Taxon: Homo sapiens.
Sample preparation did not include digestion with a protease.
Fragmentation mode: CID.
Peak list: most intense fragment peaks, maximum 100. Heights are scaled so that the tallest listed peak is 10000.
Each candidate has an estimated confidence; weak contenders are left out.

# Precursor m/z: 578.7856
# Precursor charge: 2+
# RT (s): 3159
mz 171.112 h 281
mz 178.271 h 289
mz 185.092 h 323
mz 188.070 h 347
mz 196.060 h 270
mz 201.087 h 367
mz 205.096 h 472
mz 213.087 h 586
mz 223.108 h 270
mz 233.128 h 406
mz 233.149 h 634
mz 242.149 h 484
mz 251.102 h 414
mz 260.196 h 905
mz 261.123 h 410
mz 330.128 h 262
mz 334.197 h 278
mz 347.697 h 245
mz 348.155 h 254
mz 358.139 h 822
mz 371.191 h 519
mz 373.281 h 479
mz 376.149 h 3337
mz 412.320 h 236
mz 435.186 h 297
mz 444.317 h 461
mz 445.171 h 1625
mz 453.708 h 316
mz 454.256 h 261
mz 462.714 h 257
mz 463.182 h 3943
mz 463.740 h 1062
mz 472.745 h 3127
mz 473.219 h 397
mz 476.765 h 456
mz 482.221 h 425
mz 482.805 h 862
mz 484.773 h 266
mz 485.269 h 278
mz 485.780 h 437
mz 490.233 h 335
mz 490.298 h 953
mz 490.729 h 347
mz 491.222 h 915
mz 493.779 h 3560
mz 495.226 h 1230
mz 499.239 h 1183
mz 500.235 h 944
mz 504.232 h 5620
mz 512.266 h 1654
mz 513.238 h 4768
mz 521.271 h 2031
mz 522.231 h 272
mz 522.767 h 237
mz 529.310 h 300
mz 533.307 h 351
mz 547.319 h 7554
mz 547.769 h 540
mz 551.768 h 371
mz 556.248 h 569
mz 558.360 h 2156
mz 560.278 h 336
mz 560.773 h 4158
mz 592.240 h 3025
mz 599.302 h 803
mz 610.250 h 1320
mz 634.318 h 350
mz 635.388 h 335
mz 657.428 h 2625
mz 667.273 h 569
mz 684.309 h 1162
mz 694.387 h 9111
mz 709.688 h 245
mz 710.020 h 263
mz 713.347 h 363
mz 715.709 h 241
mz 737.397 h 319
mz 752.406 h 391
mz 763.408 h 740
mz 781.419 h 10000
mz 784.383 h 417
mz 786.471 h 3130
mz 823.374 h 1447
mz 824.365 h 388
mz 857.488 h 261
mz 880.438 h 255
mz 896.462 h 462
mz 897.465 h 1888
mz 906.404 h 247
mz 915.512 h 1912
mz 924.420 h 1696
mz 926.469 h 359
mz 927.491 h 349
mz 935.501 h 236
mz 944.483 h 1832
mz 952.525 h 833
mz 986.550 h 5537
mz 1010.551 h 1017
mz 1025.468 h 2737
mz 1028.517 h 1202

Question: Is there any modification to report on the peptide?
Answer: No modifications to list.

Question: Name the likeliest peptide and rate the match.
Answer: DPYSFGRTTI
Est. probability: 99%

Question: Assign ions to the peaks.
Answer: 185.092 [a2], 205.096 [internal FG], 213.087 [b2], 223.108 [internal YS-CO], 233.128 [internal PY-CO], 233.149 [y2], 251.102 [internal YS], 261.123 [internal PY], 334.197 [y3], 347.697 [y6^2+], 348.155 [a3], 358.139 [b3-H2O], 376.149 [b3], 435.186 [a4], 445.171 [b4-H2O], 453.708 [b8-H2O^2+], 462.714 [b8^2+], 463.182 [b4], 463.740 [y8-H2O^2+], 472.745 [y8^2+], 490.298 [y4], 495.226 [internal PYSF], 504.232 [b9-H2O^2+], 512.266 [y9-H2O^2+], 513.238 [b9^2+], 521.271 [y9^2+], 529.310 [y5-H2O], 547.319 [y5], 592.240 [b5-H2O], 610.250 [b5], 667.273 [b6], 694.387 [y6], 763.408 [y7-H2O], 781.419 [y7], 823.374 [b7], 906.404 [b8-H2O], 924.420 [b8], 926.469 [y8-H2O], 944.483 [y8], 1025.468 [b9]
Looks chimeric with: AVAEEVNAILK/2 at m/z 578.83, with 171.112 [b2], 242.149 [b3], 260.196 [y2], 371.191 [b4], 373.281 [y3], 444.317 [y4], 500.235 [b5], 558.360 [y5], 599.302 [b6], 657.428 [y6], 713.347 [b7], 784.383 [b8], 786.471 [y7], 897.465 [b9], 915.512 [y8], 986.550 [y9], 1010.551 [b10]